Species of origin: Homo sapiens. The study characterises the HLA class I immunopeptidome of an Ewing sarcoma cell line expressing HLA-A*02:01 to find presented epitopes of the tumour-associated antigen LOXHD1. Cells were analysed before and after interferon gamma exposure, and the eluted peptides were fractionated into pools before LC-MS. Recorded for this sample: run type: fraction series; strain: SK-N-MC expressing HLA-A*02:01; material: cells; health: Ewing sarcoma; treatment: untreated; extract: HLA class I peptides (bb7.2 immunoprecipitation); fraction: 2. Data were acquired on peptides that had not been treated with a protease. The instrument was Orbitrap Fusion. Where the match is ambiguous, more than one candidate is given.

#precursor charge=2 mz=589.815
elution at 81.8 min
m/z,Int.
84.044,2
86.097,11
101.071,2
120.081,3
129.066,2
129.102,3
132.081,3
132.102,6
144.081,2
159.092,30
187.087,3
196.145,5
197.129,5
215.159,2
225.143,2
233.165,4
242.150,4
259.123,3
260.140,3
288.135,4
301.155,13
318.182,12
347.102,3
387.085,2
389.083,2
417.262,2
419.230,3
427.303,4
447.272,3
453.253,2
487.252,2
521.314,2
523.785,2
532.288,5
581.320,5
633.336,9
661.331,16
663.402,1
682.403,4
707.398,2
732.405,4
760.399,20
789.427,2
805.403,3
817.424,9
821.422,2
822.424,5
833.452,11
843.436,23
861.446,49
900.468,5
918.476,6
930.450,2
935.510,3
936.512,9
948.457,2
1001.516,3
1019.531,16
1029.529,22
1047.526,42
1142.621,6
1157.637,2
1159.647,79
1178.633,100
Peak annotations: 132.102 [y1]; 318.182 [y2]; 419.230 [y3]; 918.476 [y7]; 417.262 [b3]; 532.288 [b4]; 661.331 [b5]; 760.399 [b6]; 861.446 [b7]; 1047.526 [b8]; 843.436 [b7-H2O]; 233.165 [a2]; 633.336 [a5]; 732.405 [a6]; 833.452 [a7]; 1019.531 [a8]; 260.140 [int. TW-CO]; 288.135 [int. TW]; 84.044 [immonium E-H2O]; 86.097 [immonium L/I]; 120.081 [immonium F]; 159.092 [immonium W]
Candidate: FIRDEVTWL
Confidence: almost certain, 99%
Formula: C56H83N13O15
Share of listed intensity explained: 46%
Taxon: Homo sapiens
Measured neutral mass: 1177.615 Da
Residues the ladder does not order: F1-I2